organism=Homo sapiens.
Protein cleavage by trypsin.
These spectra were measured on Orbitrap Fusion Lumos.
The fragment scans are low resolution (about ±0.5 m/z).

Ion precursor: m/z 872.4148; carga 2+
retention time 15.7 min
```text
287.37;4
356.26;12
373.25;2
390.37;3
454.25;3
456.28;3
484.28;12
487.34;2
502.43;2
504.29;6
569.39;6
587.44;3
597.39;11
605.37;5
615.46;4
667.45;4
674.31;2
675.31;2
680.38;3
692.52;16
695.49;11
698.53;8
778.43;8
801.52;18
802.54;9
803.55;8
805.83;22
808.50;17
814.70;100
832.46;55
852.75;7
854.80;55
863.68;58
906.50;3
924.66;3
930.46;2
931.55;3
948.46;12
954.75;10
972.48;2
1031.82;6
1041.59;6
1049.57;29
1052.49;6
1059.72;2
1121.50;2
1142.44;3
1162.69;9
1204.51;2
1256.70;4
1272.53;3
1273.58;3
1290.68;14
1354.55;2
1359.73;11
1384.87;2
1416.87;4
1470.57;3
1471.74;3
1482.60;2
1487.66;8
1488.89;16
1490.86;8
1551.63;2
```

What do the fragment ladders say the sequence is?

Since the precursor at m/z 872.4148 has charge 2+, its neutral mass is 1742.815 Da.

Beginning at water plus a proton (19.018), read the y ions from the C-terminus:
y? 390.37: +371.35 = residues not identified by this step
y? 504.29: +113.92 = N
y? 605.37: +101.08 = T
y? 692.52: +87.15 = S
y? 948.46: +255.94 = a mass that would fit Q + Q
y? 1049.57: +101.11 = T
y? 1162.69: +113.12 = L/I
y? 1290.68: +127.99 = Q
Remainder from the last y ion to MH+: 453.14 = a mass that would fit H + S, after taking off the terminal +229.16

The b series goes from the N-terminus, and its starting value is a proton (1.007):
b1 287.37: +286.36 = G with the terminal +229.16
b? 454.25: +166.88 = residues not identified by this step
b? 695.49: +241.24 = a mass that would fit L/I + Q
b? 924.66: +229.17 = a mass that would fit D + N, or Q + T
b? 1052.49: +127.83 = Q
b? 1354.55: +302.06 = residues not identified by this step
From the last b ion to the whole peptide (MH+, less water): 371.26 = residues not identified by this step

Given the precursor mass, the b ion at 924.66 and the y ion at 948.46 break bonds that are 128.29 apart: Q

Partial sequence: (tmt)-G{166.88}QLTQQSTN{371.35}. I and L are not distinguished.

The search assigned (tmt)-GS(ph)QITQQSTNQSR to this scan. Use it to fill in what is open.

The gap of 166.88 is S(ph), calculated 166.998.
The gap of 371.35 is QSR, calculated 371.192.
The peptide's calculated mass is 1742.815 Da.

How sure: secure
Fragment assignments:
precursor-H2O²⁺ 863.68
y9 1049.57
y6 692.52
y11 1290.68
b2-H3PO4 356.26
y8 948.46
b3-H3PO4 484.28
y12-H3PO4 1359.73
b4 695.49
b4-H3PO4 597.39
y10 1162.69
b5-H2O 778.43
b5-H3PO4 698.53
y4 504.29
b7 1052.49
b8-H3PO4 1041.59
y5 605.37
b10-H3PO4 1256.70
b1 287.37
a4 667.45
b12-H3PO4 1471.74
y8-NH3 931.55
y12-H3PO4²⁺ 680.38
b6-H2O 906.50
b2 454.25
b6 924.66
y5-H2O 587.44
y3 390.37
b11-H3PO4 1384.87
y6-NH3 675.31
y6-H2O 674.31
y3-NH3 373.25
b10 1354.55
b8-H2O 1121.50
y4-NH3 487.34
y8-H2O 930.46